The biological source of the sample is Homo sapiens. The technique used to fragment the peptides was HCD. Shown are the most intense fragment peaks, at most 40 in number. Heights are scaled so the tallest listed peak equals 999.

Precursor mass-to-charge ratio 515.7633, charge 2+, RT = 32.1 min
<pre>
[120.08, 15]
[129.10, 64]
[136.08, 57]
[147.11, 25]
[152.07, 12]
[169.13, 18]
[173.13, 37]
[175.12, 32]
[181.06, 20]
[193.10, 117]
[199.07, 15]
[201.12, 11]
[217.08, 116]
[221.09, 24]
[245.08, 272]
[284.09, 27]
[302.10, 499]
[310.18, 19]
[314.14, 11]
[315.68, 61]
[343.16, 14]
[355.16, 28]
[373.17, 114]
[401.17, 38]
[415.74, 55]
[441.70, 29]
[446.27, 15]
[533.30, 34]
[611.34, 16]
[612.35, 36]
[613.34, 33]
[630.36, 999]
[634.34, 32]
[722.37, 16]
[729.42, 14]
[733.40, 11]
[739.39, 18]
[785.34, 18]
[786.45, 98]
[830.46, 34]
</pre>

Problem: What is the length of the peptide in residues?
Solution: 10 residues in total.

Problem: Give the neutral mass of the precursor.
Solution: Mass (neutral) 1029.512 Da, computed as (m/z − 1.00728) × 2.

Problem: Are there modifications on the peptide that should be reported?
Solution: None.

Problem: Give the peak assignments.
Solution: 175.12: y1 +R; 446.27: y4 +SAL; 533.30: y5 +S; 630.36: y6 +P; 315.68: y6^2; 729.42: y7 +V; 786.45: y8 +G; 245.08: b2 +DE; 302.10: b3 +G; 401.17: b4 +V; 612.35: y6-H2O; 613.34: y6-NH3; 284.09: b3-H2O; 217.08: a2; 373.17: a4; 343.16: int PSSA

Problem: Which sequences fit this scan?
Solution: DEGVPSSALR [near certain]

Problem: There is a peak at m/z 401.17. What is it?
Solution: The peak at m/z 401.17 is b4: the first 4 residues (DEGV), charge 1+.

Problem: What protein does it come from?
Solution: Cyclin-dependent kinase 5 (CDK5, Q00535), residues 41 to 50.

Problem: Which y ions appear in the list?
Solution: y1, y4, y5, y6, y7 and y8.